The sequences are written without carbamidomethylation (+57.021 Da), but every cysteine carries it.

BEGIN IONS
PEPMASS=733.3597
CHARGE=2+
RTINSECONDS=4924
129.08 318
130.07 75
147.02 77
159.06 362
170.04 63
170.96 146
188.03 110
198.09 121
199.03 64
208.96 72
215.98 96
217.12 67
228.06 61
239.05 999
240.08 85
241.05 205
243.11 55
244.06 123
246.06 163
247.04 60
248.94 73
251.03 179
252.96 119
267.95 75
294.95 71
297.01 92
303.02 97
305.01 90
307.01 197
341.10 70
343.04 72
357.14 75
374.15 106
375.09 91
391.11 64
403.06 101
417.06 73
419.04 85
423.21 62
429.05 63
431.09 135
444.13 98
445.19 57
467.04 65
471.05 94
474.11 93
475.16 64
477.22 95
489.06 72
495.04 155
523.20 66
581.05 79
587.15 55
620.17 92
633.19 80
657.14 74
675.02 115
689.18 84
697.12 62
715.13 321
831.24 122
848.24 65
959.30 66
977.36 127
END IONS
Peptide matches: {"QSSWEDLMDKVK": "99%"}
Mods: none; Elemental formula: C63H100N16O22S; Precursor error: +8.8 ppm; Explained intensity: 30%; Protein match: Uncharacterized protein ORF107 (ORF107, F1D1C9); Precursor neutral mass: 1464.705 Da
Fragment annotation: y1-H2O (129.08), y1 (147.02), immonium W (159.06), a2 (188.03), b2-H2O (198.09), b2 (215.98), y2-H2O (228.06), y2 (246.06), b3 (303.02), y3-NH3 (357.14), y3 (374.15), b4-H2O (471.05), y5 (620.17), b6-H2O (715.13), y8 (977.36)

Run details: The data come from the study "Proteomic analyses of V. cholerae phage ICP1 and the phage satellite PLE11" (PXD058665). Organisms in this study: Vibrio cholerae O1 biovar El Tor str. N16961 and Vibrio phage ICP1_2006_E. Conditions of this sample: strain: ICP1_2006_Dha_E deltaCRISPR deltacas2-3; material: purified ICP1 virions; genotype: PLE-negative host; treatment: infection with ICP1_2006_Dha_E deltaCRISPR deltacas2-3 at MOI 2.5. The protease used was trypsin. How were the spectra acquired? On Orbitrap Fusion Lumos, using HCD. Low-resolution MS/MS; allow 0.5 m/z on fragment masses.